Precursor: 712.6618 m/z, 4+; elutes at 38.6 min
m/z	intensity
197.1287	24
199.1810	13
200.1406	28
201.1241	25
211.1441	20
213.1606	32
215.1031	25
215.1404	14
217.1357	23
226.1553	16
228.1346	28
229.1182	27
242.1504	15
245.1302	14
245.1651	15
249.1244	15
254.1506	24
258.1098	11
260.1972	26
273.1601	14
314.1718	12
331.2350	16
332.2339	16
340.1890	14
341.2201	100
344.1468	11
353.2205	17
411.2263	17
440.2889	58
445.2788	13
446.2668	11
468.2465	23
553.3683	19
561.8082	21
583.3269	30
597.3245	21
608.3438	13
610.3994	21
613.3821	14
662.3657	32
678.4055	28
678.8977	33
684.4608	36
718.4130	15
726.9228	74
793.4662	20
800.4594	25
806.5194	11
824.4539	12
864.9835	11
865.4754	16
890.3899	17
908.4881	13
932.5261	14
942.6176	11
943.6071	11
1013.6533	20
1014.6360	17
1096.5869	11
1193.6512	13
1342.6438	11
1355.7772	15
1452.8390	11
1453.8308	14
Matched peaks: 213.16 -> b2 | 254.15 -> internal-GPV | 260.20 -> y2 | 314.17 -> internal-VVD | 331.24 -> y3 | 341.22 -> b3 | 344.15 -> internal-DVE | 353.22 -> internal-GPVV | 411.23 -> internal-PVVD | 440.29 -> b4 | 445.28 -> y4 | 553.37 -> b5 | 608.34 -> y5 | 610.40 -> b6 | 678.41 -> y12^2 | 718.41 -> y13-NH3^2 | 726.92 -> y13^2 | 800.46 -> y14^2 | 806.52 -> b8 | 864.98 -> y15^2 | 932.53 -> y8 | 1355.78 -> y12 | 1452.84 -> y13 | 1453.83 -> y13 isotope
ID: VIQVIGPVVDVEFPPGRLPNIYNALK
Probability: 99%
Modified residues: none; Precursor error: +4.3 ppm; Share of listed intensity explained: 44%; Cleavages seen: 15 of 25; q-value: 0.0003; Taxon: Nitrospira moscoviensis; Measured neutral mass: 2846.618 Da; Stretches of unproven order: V1-I2, P7-V8, V9-V11, P15-L18, P19-I21, L25-K26

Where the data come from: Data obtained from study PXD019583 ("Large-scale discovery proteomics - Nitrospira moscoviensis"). The sample was taken from Nitrospira moscoviensis. The sample: strain: M-1; genome: NZ_CP011801.1; material: cells; medium: NOB mineral salts medium with nitrite; setting: membrane bioreactor, steady state; extract: membrane protein fraction (DDM solubilised). Cleavage enzyme: trypsin. Spectra from Q Exactive.